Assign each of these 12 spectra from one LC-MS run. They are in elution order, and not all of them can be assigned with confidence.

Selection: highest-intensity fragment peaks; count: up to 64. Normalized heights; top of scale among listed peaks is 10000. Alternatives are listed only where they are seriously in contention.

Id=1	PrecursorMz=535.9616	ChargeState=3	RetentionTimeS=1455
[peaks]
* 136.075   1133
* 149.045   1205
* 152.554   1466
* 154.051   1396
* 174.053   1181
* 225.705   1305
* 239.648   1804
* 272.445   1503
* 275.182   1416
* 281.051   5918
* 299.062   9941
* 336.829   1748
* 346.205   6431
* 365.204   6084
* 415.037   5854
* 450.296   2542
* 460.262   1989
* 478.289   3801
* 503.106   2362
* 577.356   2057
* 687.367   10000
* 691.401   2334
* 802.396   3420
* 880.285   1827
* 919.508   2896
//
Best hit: RAHIVNLDPAAEATK
Estimated confidence: 0.90
Modified residues: none | Species: Saccharomyces cerevisiae | Observed mass: 1604.863 Da | Residues the ladder does not order: R1-H3, P9-K15
Interpreted peaks: 687.367 y7 | 346.205 b6(2+) | 365.204 b3 | 478.289 b4 | 802.396 y8 | 919.508 b8 | 450.296 a4 | 691.401 b6 | 577.356 b5 | 460.262 b8(2+) | 239.648 b4(2+)

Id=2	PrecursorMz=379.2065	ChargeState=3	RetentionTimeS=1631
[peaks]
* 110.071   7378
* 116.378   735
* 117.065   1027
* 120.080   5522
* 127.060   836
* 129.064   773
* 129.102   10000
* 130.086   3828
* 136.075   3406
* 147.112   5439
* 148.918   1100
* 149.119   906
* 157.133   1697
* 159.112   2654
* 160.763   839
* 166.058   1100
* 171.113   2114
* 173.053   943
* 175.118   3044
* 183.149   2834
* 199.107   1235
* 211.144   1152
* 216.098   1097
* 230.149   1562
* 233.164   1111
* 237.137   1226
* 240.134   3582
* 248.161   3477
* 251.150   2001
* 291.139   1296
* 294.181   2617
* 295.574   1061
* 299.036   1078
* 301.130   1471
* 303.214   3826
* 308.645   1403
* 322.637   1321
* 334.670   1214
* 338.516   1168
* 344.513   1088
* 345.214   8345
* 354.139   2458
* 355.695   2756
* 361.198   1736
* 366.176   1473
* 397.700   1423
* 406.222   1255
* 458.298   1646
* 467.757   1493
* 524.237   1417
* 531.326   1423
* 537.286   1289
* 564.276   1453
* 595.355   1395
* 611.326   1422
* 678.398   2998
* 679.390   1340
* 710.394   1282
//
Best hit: NPITDHLPTK
Estimated confidence: 0.99
Modified residues: none | Species: Saccharomyces cerevisiae | Observed mass: 1134.598 Da | Residues the ladder does not order: N1-I3
Interpreted peaks: 129.102 y1-H2O | 345.214 y3 | 110.071 immonium H | 147.112 y1 | 130.086 y1-NH3 | 248.161 y2 | 355.695 y6(2+) | 354.139 internal-TDH | 458.298 y4 | 230.149 y2-H2O | 366.176 internal-DHL | 564.276 internal-PITDH | 397.700 y7-NH3(2+) | 524.237 b5-NH3 | 595.355 y5 | 406.222 y7(2+)

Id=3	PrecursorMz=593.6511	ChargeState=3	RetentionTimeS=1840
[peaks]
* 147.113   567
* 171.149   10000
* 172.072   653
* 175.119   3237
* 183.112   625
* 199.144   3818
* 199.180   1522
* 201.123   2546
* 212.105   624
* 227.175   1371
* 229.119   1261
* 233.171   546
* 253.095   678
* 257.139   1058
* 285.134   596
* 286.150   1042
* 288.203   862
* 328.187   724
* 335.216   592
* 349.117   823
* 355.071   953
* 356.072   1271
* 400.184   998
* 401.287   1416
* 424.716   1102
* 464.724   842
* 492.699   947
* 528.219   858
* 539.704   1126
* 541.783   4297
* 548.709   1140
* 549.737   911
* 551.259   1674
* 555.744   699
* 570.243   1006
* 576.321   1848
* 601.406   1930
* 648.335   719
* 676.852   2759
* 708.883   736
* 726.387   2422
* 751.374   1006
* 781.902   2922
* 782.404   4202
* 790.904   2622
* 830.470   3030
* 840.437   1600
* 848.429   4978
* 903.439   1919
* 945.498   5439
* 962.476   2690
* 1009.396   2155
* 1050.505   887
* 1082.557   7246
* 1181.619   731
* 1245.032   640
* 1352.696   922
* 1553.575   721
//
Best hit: VVEVGNVHDNDTVIIR
Estimated confidence: 0.99
Modified residues: none | Species: Saccharomyces cerevisiae | Observed mass: 1777.931 Da | Residues the ladder does not order: N10-D11, T12-V13
Interpreted peaks: 171.149 a2 | 1082.557 y9 | 945.498 y8 | 541.783 y9(2+) | 782.404 y14-H2O(2+) iso1 | 199.144 b2 | 175.119 y1 | 830.470 y7 | 781.902 y14-H2O(2+) | 676.852 y12(2+) | 790.904 y14(2+) | 201.123 internal-TV | 726.387 y13(2+) | 601.406 y5 | 840.437 y15(2+) | 199.180 internal-II-CO | 401.287 y3 | 227.175 internal-II | 229.119 internal-VE | 400.184 internal-EVGN | 1352.696 y12 | 288.203 y2 | 1181.619 y10 | 328.187 b3 | 648.335 y11(2+) | 253.095 internal-HD | 172.072 internal-GN | 183.112 internal-TV-H2O

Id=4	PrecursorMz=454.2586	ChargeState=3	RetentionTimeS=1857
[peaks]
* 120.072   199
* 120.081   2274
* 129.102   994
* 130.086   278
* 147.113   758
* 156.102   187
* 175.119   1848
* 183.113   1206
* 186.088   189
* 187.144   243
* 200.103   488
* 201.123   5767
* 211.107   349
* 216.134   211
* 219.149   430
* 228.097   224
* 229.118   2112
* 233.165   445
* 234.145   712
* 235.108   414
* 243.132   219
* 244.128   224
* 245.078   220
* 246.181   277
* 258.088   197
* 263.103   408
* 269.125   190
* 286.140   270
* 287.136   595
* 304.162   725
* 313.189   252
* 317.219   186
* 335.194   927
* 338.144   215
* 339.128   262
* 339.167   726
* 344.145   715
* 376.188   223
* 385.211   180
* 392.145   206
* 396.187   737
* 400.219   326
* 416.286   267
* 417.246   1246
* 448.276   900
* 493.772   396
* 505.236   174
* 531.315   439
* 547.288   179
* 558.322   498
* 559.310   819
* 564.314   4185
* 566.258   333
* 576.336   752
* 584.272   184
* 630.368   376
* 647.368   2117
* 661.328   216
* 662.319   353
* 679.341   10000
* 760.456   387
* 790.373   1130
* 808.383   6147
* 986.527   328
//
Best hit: FVKPC(cam)VVDVAVK
Estimated confidence: 0.90
Modified residues: carbamidomethylation on C5 | Species: Saccharomyces cerevisiae | Observed mass: 1359.754 Da | Residues the ladder does not order: F1-K3, P4-V7
Interpreted peaks: 120.081 immonium F | 129.102 y1-H2O | 147.113 y1 | 531.315 y5 | 219.149 a2 | 493.772 y9(2+) | 986.527 y9 | 130.086 y1-NH3 | 246.181 y2 | 416.286 y4 | 317.219 y3

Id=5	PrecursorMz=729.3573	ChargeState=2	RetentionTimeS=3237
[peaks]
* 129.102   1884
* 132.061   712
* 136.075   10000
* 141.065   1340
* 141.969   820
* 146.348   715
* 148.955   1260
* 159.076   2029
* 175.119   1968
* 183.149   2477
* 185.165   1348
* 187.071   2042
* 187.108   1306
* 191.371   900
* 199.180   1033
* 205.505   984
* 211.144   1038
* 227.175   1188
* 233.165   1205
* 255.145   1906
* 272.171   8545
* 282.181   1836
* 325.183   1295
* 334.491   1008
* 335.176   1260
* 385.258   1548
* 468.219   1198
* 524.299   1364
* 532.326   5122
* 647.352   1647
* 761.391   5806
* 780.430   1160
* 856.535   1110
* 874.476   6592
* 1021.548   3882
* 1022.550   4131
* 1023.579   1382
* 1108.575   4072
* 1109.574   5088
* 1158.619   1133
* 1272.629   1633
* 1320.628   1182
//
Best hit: GEYSFLNDFIPR
Estimated confidence: 0.99
Modified residues: none | Species: Saccharomyces cerevisiae | Observed mass: 1456.700 Da | Residues the ladder does not order: G1-E2
Interpreted peaks: 136.075 immonium Y | 272.171 y2 | 874.476 y7 | 761.391 y6 | 532.326 y4 | 1109.574 y9 iso1 | 1022.550 y8 iso1 | 1108.575 y9 | 1021.548 y8 | 183.149 internal-IP-CO | 187.071 b2 | 159.076 a2 | 175.119 y1 | 255.145 y2-NH3 | 647.352 y5 | 385.258 y3 | 211.144 internal-IP

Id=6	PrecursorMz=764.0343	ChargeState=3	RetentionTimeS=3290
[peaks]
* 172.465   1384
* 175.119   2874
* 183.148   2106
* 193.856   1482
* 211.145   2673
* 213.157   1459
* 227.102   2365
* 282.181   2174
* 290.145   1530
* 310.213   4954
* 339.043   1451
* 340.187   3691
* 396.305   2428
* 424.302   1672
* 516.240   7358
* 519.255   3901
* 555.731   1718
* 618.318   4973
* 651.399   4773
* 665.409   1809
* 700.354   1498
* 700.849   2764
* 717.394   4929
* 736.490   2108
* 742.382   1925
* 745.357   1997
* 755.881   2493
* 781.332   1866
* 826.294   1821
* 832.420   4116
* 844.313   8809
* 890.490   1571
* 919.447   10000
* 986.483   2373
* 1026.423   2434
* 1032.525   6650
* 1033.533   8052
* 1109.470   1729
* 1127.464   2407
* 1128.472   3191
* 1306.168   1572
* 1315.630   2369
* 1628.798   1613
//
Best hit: C(cam)PAPSDSEISTILSDVVTNER
Estimated confidence: 0.90
Modified residues: carbamidomethylation on C1 | Species: Saccharomyces cerevisiae | Observed mass: 2289.081 Da | Residues the ladder does not order: C1-E8, I9-I12, T18-E20
Interpreted peaks: 919.447 y8 | 844.313 b8 | 1033.533 y9 iso1 | 1032.525 y9 | 618.318 y5 | 717.394 y6 | 832.420 y7 | 519.255 y4 | 1128.472 b11-H2O iso1 | 175.119 y1 | 1026.423 b10-H2O | 1127.464 b11-H2O | 826.294 b8-H2O | 700.354 y6-NH3

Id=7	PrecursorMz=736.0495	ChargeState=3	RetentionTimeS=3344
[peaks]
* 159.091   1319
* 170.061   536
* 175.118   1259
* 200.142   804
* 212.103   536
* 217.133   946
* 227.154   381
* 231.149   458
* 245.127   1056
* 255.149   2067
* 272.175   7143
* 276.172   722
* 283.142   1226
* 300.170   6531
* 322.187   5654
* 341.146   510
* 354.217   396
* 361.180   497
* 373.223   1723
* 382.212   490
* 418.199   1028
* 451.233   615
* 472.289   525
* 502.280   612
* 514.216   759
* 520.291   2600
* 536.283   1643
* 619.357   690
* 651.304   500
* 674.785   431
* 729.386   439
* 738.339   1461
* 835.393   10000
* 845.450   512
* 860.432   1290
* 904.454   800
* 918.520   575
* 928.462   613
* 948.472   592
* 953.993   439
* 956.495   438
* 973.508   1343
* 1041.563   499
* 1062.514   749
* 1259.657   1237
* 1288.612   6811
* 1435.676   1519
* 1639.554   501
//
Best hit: WLVPFKFPENIPSDVDFR
Estimated confidence: 0.99
Modified residues: none | Species: Saccharomyces cerevisiae | Observed mass: 2205.127 Da | Residues the ladder does not order: W1-L2, P4-K6, P8-E9, V15-D16
Interpreted peaks: 835.393 y7 | 272.175 a2 | 1288.612 y11 | 300.170 b2 | 322.187 y2 | 520.291 internal-PFKF | 373.223 internal-PFK | 536.283 y4 | 1435.676 y12 | 738.339 y6 | 159.091 immonium W | 175.118 y1 | 245.127 internal-PF | 418.199 y7(2+) | 217.133 internal-PF-CO | 904.454 y15(2+) | 514.216 internal-PSDVD | 1062.514 y9 | 276.172 internal-FK | 948.472 y8 | 918.520 b7 | 472.289 internal-VPFK | 341.146 internal-PEN | 651.304 y5 | 953.993 y16(2+)

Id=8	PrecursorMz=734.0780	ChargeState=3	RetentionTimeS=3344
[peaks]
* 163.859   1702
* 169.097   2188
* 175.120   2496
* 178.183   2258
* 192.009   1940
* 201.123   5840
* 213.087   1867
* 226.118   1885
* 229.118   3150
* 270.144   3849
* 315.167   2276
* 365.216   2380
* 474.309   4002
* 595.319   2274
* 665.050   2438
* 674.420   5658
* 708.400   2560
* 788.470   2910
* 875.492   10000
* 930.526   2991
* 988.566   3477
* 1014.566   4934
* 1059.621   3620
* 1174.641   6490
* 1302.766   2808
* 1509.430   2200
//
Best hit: ATPATLTELKDALSNSILSVR
Estimated confidence: 0.99
Modified residues: none | Species: Saccharomyces cerevisiae | Observed mass: 2199.212 Da | Residues the ladder does not order: A1-T2, T5-K10, S16-I17, L18-V20
Interpreted peaks: 875.492 y8 | 1174.641 y11 | 201.123 internal-LS | 674.420 y6 | 1014.566 y19(2+) | 474.309 y4 | 270.144 b3 | 1059.621 y10 | 988.566 y9 | 930.526 y17(2+) | 788.470 y7 | 175.120 y1 | 315.167 internal-KDA | 169.097 internal-PA

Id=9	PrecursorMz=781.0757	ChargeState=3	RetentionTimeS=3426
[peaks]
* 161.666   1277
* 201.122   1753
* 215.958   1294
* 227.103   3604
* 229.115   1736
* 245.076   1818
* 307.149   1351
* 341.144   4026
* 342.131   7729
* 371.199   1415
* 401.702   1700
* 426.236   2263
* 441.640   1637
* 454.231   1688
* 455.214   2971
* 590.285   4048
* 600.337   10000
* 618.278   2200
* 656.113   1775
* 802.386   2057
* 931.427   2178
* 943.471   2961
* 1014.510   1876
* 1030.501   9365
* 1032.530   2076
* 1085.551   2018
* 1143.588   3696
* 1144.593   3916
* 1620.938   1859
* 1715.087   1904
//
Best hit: VPGFLGAC(cam)LDIIAADEVPENIK
Estimated confidence: 0.90
Modified residues: carbamidomethylation on C8 | Species: Saccharomyces cerevisiae | Observed mass: 2340.205 Da | Residues the ladder does not order: V1-C8, L9-D10, D15-V17, P18-K22
Interpreted peaks: 600.337 y5 | 1030.501 b10 | 341.144 internal-PEN | 1144.593 b11 iso1 | 1143.588 b11 | 455.214 internal-EVPE | 943.471 y8 | 802.386 b8 | 1085.551 y10 | 1014.510 y9 | 454.231 internal-PENI

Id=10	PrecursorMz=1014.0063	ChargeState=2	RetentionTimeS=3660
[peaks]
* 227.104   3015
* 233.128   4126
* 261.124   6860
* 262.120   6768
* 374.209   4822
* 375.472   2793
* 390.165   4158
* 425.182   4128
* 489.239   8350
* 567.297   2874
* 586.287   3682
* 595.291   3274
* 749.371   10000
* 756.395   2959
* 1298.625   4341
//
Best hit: LYKNFAQIHYYHNSTK
Estimated confidence: 0.60
Observed mass: 2025.998 Da
Interpreted peaks: 749.371 y6 | 586.287 y5

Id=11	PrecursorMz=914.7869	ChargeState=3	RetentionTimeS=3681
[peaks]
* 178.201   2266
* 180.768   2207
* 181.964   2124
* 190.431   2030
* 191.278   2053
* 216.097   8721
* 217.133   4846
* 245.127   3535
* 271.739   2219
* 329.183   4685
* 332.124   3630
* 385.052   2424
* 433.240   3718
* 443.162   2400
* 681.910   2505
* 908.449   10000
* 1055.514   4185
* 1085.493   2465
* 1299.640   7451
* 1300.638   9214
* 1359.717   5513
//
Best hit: SQIVDLLNVMDSQPFFPNTYTNAK
Estimated confidence: 0.90
Modified residues: none | Species: Saccharomyces cerevisiae | Observed mass: 2741.339 Da | Residues the ladder does not order: S1-Q2, V4-Q13, P14-F15, P17-Y20, T21-K24
Interpreted peaks: 908.449 y8 | 1300.638 y11 iso1 | 216.097 b2 | 1299.640 y11 | 217.133 internal-PF-CO | 329.183 b3 | 1055.514 y9 | 433.240 y4 | 245.127 internal-PF

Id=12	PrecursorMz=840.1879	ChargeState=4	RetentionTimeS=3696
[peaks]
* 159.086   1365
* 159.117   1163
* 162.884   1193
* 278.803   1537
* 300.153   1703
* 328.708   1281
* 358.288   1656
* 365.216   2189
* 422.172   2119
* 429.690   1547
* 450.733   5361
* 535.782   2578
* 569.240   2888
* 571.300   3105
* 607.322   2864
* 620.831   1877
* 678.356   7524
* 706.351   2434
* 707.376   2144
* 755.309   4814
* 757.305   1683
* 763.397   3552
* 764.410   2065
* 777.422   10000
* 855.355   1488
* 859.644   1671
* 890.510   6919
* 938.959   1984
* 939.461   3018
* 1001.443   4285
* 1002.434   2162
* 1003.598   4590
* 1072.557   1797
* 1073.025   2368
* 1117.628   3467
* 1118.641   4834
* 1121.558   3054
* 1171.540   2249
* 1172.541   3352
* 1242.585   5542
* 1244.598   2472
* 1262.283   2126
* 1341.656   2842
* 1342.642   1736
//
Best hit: ALDAVHAVLLNPPVAPTAEHVAAVFVADFC(cam)DK
Estimated confidence: 0.90
Modified residues: carbamidomethylation on C30 | Species: Saccharomyces cerevisiae | Observed mass: 3356.722 Da | Residues the ladder does not order: A1-D3, A4-H6, P12-A15, P16-H20, A23-V24, F25-V26, A27-D28, C30-K32
Interpreted peaks: 777.422 b8 | 678.356 b7 | 890.510 b9 | 1242.585 y11 | 755.309 y6 | 1003.598 b10 | 1001.443 y8 | 1117.628 b11 | 939.461 y17(2+) iso1 | 569.240 y4 | 607.322 b6 | 1341.656 y12 | 1171.540 y10 | 422.172 y3 | 938.959 y17(2+) | 300.153 b3

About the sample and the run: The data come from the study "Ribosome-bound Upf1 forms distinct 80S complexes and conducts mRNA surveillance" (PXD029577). Sample species: Saccharomyces cerevisiae. The sample: method: Orbitrap Fusion Lumos, C-terminal FLAG tag dataset. Digestion was done with trypsin.